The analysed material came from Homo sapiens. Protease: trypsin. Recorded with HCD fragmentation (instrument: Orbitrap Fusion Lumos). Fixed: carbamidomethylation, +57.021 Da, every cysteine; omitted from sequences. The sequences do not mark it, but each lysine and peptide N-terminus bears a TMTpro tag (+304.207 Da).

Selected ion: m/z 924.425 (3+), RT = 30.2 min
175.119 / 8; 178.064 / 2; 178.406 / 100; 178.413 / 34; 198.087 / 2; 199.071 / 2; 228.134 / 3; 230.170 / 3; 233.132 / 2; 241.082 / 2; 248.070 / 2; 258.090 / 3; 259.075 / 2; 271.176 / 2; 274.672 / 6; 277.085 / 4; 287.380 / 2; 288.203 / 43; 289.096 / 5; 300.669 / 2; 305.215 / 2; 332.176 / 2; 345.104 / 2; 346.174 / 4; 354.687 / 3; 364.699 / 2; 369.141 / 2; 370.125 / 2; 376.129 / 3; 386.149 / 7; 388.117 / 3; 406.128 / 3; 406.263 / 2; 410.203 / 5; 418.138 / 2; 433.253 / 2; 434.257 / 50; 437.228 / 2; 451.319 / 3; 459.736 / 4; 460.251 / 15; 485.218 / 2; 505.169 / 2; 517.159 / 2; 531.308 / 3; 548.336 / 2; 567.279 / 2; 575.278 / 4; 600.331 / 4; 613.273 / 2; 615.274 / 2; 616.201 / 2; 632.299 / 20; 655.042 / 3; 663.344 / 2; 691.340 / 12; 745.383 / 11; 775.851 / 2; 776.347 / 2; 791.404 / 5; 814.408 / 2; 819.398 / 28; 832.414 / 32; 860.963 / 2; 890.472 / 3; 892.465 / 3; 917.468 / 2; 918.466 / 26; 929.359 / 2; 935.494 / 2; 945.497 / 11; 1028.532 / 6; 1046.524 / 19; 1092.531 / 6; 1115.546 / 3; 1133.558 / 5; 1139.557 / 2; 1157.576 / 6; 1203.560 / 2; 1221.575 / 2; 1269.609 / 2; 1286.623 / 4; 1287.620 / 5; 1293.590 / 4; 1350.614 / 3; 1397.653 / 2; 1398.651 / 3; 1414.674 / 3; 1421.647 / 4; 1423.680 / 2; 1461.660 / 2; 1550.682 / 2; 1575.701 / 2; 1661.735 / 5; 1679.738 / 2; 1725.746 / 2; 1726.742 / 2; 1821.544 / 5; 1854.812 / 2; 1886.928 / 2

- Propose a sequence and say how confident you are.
  EPCQVQSCQEEM[+15.9949]ISLGDGDIR
Certainty: very strong, 99%
Also possible: none close

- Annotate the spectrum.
  * 434.257 = b_1
* 288.203 = y_2
* 832.414 = y_8
* 819.398 = b_4
* 918.466 = b_5
* 632.299 = y_6
* 1046.524 = b_6
* 460.251 = y_4
* 691.340 = b_3
* 745.383 = y_7
* 945.497 = y_9
* 175.119 = y_1
* 386.149 = internal PCQ
* 1157.576 = y_11-CH4SO
* 1092.531 = y_10
* 1028.532 = y_10-CH4SO
* 1133.558 = b_7
* 1287.620 = y_12-CH4SO M+1
* 289.096 = internal CQ
* 791.404 = a_4
* 1661.735 = y_15-CH4SO
* 575.278 = y_5
* 1286.623 = y_12-CH4SO
* 277.085 = internal EM[+15.9949]
* 1421.647 = b_9
* 1293.590 = b_8
* 376.129 = internal QSC
* 388.117 = internal EEM[+15.9949]-H2O
* 1350.614 = y_12
* 890.472 = a_5
* 228.134 = internal QV
* 531.308 = b_2
* 258.090 = internal PC
* 406.128 = internal EEM[+15.9949]
* 1414.674 = y_13-CH4SO
* 1115.546 = b_7-H2O
* 1221.575 = y_11
* 1726.742 = y_15 M+1
* 248.070 = internal SC
* 1550.682 = b_10
* 271.176 = y_2-NH3
* 305.215 = intact tag
* 1461.660 = y_13-NH3
* 406.263 = a_1
* 259.075 = internal EM[+15.9949]-H2O
* 1679.738 = b_11
* 345.104 = internal GDGD
* 418.138 = internal CQE
* 1725.746 = y_15
* 663.344 = a_3
* 615.274 = y_6-NH3
* 814.408 = y_8-H2O
* 613.273 = internal PCQVQ
* 485.218 = internal PCQV
* 1203.560 = y_11-H2O
* 505.169 = internal SCQE

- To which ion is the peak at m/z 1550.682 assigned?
  For m/z 1550.682, the assignment is b_10: the first 10 residues (EPCQVQSCQE), charge 1+.